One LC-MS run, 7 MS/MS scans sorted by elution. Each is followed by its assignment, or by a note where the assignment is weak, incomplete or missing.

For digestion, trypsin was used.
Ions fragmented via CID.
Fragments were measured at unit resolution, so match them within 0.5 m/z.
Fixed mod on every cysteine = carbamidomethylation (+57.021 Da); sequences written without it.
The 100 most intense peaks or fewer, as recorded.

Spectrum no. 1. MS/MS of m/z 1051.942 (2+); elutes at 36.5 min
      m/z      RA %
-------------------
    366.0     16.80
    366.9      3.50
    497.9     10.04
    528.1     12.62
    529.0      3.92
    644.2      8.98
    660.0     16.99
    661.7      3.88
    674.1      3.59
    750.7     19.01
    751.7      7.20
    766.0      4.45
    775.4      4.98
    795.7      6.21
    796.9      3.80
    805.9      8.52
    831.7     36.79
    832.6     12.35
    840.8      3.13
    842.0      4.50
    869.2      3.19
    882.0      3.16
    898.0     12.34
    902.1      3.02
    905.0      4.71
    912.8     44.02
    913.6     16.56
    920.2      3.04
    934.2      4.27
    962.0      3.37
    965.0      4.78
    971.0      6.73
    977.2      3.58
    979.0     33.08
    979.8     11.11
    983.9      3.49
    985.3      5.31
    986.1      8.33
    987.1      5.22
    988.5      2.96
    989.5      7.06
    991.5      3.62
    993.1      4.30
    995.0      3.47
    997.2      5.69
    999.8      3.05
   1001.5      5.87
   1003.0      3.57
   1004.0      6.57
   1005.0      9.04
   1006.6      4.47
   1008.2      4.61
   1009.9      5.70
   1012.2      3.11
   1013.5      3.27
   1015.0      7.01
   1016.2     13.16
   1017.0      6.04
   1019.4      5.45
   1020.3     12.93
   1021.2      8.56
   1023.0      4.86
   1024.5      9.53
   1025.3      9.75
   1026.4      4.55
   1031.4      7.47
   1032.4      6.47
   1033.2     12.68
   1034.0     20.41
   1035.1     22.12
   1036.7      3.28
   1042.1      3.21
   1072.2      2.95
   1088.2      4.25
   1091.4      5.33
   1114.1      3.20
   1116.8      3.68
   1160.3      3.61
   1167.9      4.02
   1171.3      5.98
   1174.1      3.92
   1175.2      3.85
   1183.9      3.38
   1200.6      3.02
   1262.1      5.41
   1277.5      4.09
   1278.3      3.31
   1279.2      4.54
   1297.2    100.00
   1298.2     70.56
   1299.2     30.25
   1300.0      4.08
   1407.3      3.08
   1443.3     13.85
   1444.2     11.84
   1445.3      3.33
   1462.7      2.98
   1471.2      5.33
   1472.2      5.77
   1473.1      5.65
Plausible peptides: unassigned

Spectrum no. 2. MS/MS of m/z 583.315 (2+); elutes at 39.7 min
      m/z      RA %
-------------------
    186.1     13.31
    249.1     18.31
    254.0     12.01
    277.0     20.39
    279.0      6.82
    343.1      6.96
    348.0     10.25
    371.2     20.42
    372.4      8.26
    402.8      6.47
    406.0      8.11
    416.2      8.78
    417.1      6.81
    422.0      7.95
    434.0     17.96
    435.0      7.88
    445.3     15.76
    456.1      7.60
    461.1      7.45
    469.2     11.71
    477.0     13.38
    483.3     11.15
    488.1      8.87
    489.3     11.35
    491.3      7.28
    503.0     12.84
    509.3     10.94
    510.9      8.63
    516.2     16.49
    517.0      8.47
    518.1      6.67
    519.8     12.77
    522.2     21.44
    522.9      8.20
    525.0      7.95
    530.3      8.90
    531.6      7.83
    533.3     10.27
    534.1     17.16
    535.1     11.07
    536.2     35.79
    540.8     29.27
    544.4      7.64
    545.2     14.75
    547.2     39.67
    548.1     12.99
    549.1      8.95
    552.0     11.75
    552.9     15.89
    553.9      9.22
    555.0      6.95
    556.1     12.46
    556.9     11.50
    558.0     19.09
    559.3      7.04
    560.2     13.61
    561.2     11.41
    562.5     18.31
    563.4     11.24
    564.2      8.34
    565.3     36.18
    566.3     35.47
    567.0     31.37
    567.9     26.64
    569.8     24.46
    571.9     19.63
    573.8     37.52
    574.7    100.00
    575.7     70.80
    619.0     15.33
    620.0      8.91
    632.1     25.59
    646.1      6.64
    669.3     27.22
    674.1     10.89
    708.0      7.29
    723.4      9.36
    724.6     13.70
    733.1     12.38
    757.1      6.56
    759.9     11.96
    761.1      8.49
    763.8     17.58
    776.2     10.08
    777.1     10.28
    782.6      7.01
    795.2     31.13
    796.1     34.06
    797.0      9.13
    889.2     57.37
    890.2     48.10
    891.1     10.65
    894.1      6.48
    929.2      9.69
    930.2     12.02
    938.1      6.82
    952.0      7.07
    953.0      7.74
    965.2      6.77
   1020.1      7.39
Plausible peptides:
1) LSAVYSELQR: fair
Peak assignments:
254.0	b3-H2O
343.1	a4
371.2	b4
416.2	y3
483.3	y8(2+)
534.1	b5
545.2	y4
573.8	prec-H2O(2+)
632.1	y5
795.2	y6
894.1	y7
965.2	y8

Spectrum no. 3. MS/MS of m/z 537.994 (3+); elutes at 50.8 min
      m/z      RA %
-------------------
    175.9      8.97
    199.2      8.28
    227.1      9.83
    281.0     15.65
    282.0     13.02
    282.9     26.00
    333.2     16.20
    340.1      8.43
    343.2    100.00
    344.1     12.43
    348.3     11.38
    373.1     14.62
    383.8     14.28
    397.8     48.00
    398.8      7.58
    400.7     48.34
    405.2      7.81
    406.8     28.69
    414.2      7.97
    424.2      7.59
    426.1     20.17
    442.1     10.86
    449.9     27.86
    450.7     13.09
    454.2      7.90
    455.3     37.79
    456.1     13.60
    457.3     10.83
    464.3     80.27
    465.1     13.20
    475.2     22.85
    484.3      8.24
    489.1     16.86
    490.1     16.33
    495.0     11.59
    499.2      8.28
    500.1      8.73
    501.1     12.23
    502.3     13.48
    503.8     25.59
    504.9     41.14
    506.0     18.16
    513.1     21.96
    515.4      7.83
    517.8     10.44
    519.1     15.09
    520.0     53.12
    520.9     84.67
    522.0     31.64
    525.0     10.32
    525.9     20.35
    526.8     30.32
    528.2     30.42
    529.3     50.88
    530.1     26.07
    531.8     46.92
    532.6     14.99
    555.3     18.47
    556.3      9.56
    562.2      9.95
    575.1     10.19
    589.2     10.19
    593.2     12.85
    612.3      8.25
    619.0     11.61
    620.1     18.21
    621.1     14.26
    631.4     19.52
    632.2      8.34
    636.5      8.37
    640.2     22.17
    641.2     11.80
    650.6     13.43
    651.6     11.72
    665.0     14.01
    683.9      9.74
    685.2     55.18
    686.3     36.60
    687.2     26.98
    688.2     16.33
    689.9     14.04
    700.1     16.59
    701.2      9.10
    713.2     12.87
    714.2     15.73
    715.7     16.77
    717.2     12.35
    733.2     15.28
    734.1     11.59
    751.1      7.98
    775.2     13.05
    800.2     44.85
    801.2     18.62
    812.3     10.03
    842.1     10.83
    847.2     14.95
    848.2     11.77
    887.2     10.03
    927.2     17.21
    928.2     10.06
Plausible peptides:
1) KLTVIGTVDPVGVVSK: firm
Modifications: none | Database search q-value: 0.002
Peak assignments:
333.2	y3
343.2	b3 or y7(2+)
397.8	b8-H2O(2+)
400.7	y8(2+)
406.8	b8(2+)
424.2	b4-H2O
442.1	b4
455.3	b9-H2O(2+)
464.3	b9(2+)
489.1	y5
529.3	y11(2+)
531.8	prec-H2O(3+)
555.3	b5
562.2	b11(2+)
612.3	b6
640.2	b13(2+)
685.2	y7
689.9	b14(2+)
713.2	b7
733.2	b15(2+) or y15-H2O(2+)
800.2	y8
801.2	y8 13C
812.3	b8
927.2	b9
928.2	b9 13C

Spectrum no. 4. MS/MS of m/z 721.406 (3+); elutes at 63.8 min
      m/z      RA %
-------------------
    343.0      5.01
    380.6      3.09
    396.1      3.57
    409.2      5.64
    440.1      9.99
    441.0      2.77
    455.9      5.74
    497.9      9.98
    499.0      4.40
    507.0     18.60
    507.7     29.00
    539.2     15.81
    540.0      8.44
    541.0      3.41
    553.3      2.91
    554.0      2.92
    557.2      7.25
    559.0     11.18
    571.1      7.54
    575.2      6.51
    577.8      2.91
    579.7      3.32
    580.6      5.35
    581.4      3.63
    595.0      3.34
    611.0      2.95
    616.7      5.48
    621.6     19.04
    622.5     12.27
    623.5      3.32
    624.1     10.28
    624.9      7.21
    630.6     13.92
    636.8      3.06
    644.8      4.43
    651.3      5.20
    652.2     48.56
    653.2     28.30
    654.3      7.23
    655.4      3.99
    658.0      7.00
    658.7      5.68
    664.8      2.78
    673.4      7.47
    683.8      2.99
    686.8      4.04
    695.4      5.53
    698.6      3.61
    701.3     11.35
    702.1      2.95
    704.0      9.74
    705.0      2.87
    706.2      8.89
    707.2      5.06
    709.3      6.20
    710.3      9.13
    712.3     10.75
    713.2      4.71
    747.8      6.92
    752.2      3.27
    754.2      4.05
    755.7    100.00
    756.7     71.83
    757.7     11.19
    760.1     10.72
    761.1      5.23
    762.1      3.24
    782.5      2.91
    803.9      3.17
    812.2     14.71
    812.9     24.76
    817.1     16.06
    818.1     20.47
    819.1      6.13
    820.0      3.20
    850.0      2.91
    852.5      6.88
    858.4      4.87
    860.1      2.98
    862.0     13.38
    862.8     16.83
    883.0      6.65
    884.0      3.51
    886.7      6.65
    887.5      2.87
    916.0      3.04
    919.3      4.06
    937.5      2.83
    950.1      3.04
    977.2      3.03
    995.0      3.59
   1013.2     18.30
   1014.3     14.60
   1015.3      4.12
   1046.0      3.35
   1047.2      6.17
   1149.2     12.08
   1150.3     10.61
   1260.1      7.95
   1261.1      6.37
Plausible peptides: no peptide assigned

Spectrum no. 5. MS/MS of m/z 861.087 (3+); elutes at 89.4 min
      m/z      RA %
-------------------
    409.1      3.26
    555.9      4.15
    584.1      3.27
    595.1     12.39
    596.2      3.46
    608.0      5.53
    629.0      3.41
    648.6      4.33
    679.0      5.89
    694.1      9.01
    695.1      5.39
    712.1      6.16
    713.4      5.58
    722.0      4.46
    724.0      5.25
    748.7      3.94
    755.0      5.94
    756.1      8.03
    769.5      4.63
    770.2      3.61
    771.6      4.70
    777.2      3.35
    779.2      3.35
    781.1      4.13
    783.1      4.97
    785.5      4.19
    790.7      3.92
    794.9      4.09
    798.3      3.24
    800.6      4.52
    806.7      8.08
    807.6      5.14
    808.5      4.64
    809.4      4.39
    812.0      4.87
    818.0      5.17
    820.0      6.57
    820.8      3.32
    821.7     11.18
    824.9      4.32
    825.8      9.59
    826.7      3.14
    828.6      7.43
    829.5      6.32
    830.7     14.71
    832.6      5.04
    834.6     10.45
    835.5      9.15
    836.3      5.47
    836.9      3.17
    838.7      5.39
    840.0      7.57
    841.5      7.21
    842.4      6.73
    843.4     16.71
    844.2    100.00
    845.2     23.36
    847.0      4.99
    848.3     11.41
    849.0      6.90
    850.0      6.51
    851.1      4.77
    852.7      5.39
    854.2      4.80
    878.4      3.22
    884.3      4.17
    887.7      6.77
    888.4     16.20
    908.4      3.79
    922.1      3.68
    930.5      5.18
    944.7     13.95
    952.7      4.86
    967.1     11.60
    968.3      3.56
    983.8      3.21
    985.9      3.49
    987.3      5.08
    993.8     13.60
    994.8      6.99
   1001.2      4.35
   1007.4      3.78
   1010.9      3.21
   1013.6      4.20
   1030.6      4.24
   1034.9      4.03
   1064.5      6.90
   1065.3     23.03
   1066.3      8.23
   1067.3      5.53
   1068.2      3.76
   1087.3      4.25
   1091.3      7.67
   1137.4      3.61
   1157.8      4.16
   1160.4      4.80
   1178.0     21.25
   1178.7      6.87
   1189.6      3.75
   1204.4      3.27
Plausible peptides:
1) EIAEIYENEQNLEQAIVWFDK: fair
Peak assignments:
409.1	y3
595.1	y4
596.2	y4 13C
694.1	y5
843.4	b14-H2O(2+)
848.3	b7
878.4	y7
888.4	b15(2+)
944.7	b16(2+)
993.8	b17(2+)
1091.3	b9

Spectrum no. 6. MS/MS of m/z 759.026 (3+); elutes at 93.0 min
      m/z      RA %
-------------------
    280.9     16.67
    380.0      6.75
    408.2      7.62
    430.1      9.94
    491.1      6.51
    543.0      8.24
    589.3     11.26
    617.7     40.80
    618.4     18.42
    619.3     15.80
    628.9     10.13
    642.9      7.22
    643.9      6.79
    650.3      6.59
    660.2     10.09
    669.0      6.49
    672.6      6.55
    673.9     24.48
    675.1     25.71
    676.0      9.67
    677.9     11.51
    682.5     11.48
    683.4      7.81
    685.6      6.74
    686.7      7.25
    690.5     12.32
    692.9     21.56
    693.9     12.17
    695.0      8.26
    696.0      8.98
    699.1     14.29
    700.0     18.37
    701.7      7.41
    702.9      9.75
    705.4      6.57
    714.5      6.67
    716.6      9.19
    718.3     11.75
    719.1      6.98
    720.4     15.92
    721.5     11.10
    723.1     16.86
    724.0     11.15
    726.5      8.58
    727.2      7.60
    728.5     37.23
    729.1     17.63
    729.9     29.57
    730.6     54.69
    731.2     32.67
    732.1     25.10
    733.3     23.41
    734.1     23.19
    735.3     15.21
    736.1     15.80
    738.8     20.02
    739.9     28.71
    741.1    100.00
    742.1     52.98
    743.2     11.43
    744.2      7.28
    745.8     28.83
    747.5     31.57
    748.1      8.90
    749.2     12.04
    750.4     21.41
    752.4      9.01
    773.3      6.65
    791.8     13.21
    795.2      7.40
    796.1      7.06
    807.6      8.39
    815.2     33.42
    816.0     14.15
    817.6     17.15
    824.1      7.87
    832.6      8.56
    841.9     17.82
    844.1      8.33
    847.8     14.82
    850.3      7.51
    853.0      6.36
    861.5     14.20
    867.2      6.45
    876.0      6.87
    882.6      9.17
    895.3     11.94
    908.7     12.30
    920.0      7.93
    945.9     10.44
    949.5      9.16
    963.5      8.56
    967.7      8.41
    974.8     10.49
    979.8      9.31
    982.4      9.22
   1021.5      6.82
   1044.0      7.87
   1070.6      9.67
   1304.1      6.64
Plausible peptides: not identified

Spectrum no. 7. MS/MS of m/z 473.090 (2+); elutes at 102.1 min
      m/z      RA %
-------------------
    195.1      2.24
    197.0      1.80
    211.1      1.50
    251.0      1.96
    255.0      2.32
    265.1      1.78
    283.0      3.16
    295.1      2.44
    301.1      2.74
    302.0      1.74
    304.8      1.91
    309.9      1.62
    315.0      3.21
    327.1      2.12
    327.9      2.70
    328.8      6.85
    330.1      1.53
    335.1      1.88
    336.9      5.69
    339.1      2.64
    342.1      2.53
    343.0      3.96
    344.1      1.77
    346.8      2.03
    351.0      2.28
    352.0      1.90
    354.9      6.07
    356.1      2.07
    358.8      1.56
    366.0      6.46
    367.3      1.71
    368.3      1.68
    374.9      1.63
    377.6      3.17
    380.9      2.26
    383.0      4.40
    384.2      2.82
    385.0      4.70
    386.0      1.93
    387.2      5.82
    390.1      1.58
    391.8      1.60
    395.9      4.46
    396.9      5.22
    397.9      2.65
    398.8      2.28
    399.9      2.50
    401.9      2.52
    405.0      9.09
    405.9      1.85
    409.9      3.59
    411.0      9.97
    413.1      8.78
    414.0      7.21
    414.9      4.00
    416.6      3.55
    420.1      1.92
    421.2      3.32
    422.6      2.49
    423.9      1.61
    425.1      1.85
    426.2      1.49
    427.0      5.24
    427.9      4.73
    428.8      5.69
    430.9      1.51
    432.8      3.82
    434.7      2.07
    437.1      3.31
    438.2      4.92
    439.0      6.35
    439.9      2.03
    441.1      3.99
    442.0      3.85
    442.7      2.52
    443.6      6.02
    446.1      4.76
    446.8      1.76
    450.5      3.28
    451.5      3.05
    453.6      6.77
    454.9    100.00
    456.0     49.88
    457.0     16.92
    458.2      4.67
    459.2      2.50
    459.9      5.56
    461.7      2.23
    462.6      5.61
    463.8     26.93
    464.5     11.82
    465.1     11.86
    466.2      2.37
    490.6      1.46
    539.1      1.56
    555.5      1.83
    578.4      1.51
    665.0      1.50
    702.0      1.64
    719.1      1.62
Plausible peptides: no reliable match